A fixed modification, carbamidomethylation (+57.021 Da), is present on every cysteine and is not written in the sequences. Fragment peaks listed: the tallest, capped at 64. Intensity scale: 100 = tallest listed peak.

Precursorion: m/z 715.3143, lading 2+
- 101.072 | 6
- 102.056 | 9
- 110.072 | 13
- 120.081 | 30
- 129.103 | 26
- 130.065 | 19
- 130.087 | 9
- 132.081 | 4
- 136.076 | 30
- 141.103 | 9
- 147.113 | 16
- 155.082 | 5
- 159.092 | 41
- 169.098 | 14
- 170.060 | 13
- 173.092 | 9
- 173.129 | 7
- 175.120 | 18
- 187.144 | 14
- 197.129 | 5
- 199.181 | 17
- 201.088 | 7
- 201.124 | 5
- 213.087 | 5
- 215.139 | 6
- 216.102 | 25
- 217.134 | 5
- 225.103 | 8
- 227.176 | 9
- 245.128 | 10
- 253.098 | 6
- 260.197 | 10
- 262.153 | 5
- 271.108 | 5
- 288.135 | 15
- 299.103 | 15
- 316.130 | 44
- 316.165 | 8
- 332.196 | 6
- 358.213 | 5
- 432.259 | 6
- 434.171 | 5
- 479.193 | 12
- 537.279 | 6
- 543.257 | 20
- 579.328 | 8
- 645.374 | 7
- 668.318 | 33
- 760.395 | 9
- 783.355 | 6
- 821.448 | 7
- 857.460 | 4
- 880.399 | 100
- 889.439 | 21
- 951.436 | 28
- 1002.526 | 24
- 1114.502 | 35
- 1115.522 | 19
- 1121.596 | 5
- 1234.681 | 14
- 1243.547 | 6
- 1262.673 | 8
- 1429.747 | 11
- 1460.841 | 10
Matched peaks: y8 (880.40), b2 (316.13), imm(W) (159.09), y10 (1114.50), y6 (668.32), imm(Y) (136.08), imm(F) (120.08), y9 (951.44), y1 (175.12), a2 (288.14), int. AP (169.10), b3 (479.19), imm(E) (102.06), int. AP-CO (141.10), y11 (1243.55), y5 (537.28), int. PD (213.09)
Ranked matches: {"WEYAPDMASGFR": "99%"}
Mods: none
Formula: C65H88N16O19S
Monoisotopic mass: 1428.6132 Da
Intensity explained: 48%
Cleavages seen: 7 of 11
Protein match: VASt domain-containing protein (Tb11.01.7530, Q381J9)
Residues: 86-97
Protein's organism: Trypanosoma brucei
Order taken from the database: P5-D6, A8-F11

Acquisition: The sample was obtained from Trypanosoma brucei. Experimental condition: material: cells; time: bloodstream form. Cleavage enzyme: trypsin. Acquisition instrument: Q Exactive. Peaks come from MaxQuant's processed lists, in which most multiply charged fragments are given as 1+.